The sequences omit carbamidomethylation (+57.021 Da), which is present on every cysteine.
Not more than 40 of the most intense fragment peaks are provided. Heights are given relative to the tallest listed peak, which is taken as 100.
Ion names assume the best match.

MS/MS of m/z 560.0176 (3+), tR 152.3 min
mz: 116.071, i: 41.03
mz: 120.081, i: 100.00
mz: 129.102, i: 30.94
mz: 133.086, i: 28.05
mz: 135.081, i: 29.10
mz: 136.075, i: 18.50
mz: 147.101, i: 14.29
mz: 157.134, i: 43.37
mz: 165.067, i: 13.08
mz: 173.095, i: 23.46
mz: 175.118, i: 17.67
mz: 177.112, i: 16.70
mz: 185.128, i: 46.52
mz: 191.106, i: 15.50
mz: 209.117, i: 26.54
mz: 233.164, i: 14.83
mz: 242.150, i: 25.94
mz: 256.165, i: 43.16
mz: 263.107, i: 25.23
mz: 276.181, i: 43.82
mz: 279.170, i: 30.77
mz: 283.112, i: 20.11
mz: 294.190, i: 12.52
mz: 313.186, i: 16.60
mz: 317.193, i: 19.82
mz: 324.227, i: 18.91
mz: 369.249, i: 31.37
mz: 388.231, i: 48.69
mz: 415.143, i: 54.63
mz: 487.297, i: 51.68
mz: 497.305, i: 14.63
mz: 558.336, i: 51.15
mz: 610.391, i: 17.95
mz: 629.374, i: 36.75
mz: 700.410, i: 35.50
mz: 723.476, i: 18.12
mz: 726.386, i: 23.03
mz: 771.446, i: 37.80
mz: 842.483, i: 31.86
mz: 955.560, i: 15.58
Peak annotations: y1 +R 175.118 | y3 +AA 317.193 | y4 +A 388.231 | y5 +V 487.297 | y6 +A 558.336 | y7 +A 629.374 | y8 +A 700.410 | y9 +A 771.446 | y10 +A 842.483 | y11 +L 955.560 | b2 +AL 185.128 | b3 +A 256.165 | b4 +L 369.249 | b7 +LGA 610.391 | b8 +L 723.476 | a2 157.134 | int LGA 242.150 | int AAAV 313.186
Suggested sequence: ALALLGALLAAAAAVAAAR
ID confidence: very strong, 99%
Modified residues: none; Mass error: +0.5 ppm; Explained intensity: 49%; Cleavages seen: 14 of 18; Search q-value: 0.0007; Source protein: Selenoprotein N (Selenon, D3Z2R5); Location: 29-47; Organism: Mus musculus; Precursor neutral mass: 1677.031 Da; Order not fixed by the main ion series: A1-L2, L5-A7

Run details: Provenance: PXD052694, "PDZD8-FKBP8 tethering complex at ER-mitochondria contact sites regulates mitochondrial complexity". The sample derives from Mus musculus. Proximity labeling with TurboID knocked into the endogenous Pdzd8 locus of mouse Neuro2a cells was used to identify proteins near PDZD8 at ER-mitochondria contact sites. Cells were labeled with biotin and biotinylated peptides were enriched and identified by LC-MS/MS. Biotin 50 µM 30 min labeling; SDS lysis, acetone precipitation, urea denaturation, reduction/alkylation, trypsin digestion, streptavidin bead enrichment of biotinylated peptides; nano-LC C18 120 min gradient, Q Exactive Plus, top-15 HCD DDA. The digest was prepared with trypsin.